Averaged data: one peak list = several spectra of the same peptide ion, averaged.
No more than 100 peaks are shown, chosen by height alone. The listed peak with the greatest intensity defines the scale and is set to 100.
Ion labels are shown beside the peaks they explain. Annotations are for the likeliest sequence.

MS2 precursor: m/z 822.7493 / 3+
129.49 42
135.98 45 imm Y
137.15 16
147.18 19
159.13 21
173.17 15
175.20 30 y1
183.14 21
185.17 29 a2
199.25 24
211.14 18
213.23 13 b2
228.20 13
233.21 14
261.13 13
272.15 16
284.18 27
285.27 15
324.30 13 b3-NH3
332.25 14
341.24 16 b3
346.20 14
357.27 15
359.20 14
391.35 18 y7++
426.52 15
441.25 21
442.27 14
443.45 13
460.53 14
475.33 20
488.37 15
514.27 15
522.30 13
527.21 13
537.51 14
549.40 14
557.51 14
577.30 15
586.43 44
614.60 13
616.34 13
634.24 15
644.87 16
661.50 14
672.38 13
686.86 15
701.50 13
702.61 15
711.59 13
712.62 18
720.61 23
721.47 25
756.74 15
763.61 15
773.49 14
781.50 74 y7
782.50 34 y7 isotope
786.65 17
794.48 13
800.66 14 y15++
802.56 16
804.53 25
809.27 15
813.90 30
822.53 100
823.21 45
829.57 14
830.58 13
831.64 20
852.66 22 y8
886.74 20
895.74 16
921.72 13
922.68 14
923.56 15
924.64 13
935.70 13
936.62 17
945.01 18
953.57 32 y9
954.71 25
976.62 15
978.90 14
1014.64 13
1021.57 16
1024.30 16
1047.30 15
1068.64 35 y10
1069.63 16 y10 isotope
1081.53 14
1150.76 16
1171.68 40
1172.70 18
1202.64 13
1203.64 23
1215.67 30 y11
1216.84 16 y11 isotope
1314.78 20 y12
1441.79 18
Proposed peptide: LVQTM(+15.99)DYSVVVFDTAPTGHTLR - 99%
Chemical formula: C109H172N28O35S
Order not shown by the fragments: L1-V2, T4-Y7, S8-V10, P16-L21

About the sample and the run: This one is from Zea mays. Dissociation method: HCD. Expect fragment mass errors of up to 0.5 m/z.